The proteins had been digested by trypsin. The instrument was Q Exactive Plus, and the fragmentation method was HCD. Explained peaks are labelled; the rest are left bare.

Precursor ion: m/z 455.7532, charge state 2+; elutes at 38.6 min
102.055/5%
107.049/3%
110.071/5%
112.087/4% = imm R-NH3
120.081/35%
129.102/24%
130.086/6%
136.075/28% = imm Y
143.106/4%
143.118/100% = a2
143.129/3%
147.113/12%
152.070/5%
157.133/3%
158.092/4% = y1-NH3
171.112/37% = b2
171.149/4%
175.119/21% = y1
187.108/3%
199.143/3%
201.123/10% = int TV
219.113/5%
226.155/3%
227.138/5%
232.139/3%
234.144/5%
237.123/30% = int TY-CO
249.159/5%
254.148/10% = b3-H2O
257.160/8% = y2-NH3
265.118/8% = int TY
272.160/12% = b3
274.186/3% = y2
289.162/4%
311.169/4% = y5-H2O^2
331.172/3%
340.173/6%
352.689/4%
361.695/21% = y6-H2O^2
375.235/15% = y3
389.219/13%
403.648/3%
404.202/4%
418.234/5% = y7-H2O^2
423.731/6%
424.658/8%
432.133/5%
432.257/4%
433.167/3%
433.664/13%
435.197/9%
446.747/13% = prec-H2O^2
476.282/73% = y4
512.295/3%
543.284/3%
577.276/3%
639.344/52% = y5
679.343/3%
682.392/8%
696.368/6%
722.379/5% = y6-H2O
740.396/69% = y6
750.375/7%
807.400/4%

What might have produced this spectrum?
GLTYTTVR
Certainty: 99%
Could also be: none

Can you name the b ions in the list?
b2 and b3.

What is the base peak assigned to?
For m/z 143.118, the assignment is a2: the first 2 residues (GL), charge 1+, minus CO.